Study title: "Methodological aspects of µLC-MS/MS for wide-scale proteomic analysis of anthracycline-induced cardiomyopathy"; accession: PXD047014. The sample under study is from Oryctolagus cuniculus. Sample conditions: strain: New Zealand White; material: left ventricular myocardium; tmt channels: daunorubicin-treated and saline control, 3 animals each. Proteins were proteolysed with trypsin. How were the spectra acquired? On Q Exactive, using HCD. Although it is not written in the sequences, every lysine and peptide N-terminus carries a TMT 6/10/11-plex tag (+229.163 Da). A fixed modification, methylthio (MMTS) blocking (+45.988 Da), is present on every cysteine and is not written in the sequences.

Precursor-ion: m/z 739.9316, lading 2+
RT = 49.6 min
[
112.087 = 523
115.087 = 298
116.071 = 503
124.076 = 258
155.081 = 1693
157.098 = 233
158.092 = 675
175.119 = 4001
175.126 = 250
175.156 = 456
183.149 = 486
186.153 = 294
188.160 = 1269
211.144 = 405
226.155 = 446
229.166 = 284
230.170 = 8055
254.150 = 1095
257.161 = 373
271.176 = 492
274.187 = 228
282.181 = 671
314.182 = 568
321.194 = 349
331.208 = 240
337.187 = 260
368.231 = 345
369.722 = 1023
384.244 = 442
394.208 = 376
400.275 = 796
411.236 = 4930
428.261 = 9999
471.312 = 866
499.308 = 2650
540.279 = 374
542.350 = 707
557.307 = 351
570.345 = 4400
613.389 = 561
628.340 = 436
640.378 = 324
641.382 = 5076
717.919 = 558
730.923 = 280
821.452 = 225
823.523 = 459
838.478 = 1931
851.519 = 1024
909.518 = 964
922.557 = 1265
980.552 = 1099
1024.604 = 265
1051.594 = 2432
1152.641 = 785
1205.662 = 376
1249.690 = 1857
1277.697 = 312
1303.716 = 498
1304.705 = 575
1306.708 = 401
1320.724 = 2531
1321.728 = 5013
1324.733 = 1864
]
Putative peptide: PTAAAPLAEPGVR
Posterior probability: 0.99
Other possibilities: none found
Modified residues: only the fixed ones | Molecular formula: C63[13C]4H112N17[15N]O19 | Theoretical neutral mass: 1477.8456 Da | Backbone bonds with an ion: 10 of 12 | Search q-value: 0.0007 | Organism: Oryctolagus cuniculus | Residues the ladder does not order: T2-A3, P6-L7
Fragment matches: {"Imm-R-NH3": 112.087, "int. PG": 155.081, "int. GV": 157.098, "y(1)-NH3": 158.092, "y(1)": 175.119, "int. PL-CO": 183.149, "int. PL": 211.144, "tag ion": 230.170, "int. PGV": 254.150, "y(2)-NH3": 257.161, "y(2)": 274.187, "int. APL": 282.181, "y(3)-NH3": 314.182, "y(3)": 331.208, "a(2)": 400.275, "y(4)-NH3": 411.236, "y(4)": 428.261, "a(3)": 471.312, "b(3)": 499.308, "y(5)-NH3": 540.279, "a(4)": 542.350, "y(5)": 557.307, "b(4)": 570.345, "a(5)": 613.389, "y(6)": 628.340, "b(5)": 641.382, "precursor-H2O 2+": 730.923, "y(8)-NH3": 821.452, "a(7)": 823.523, "y(8)": 838.478, "b(7)": 851.519, "y(9)": 909.518, "b(8)": 922.557, "y(10)": 980.552, "b(9)": 1051.594, "y(12)": 1152.641, "b(11)": 1205.662}